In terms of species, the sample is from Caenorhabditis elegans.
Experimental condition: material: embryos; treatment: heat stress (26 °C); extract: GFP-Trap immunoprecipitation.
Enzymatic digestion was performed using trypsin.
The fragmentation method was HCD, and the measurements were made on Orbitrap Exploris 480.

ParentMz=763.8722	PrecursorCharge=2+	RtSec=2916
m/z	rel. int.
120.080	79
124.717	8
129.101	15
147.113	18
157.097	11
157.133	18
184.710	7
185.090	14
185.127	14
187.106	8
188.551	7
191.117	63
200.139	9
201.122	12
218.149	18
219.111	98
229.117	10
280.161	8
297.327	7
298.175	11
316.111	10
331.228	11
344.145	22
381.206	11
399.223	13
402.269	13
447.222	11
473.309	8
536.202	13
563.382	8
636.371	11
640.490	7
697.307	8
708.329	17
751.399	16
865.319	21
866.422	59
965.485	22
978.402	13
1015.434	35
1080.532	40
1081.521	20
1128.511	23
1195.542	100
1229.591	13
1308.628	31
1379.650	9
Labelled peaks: 147.113 [y1]; 218.149 [y2]; 331.228 [y3]; 402.269 [y4]; 473.309 [y5]; 636.371 [y6]; 751.399 [y7]; 866.422 [y8]; 965.485 [y9]; 1080.532 [y10]; 1195.542 [y11]; 1308.628 [y12]; 1379.650 [y13]; 219.111 [b2]; 447.222 [b4]; 129.101 [y1-H2O]; 200.139 [y2-H2O]; 201.122 [y2-NH3]; 191.117 [a2]; 157.133 [internal AI-CO]; 185.127 [internal AI]; 229.117 [internal ID]; 344.145 [internal IDD]; 120.080 [immonium F]
Best candidate: FAIDDVDDYAAIAK
Probability correct: 99%
Could also be: none in contention
Elemental formula: C69H103N15O24
Calculated mass: 1525.7300 Da
Intensity explained: 71%
Bonds covered: 13 of 13
Protein match: STE20-related kinase adapter protein strd-1 (strd-1, G5ECN5)
Organism: Caenorhabditis elegans
Residues whose order the peaks leave open: none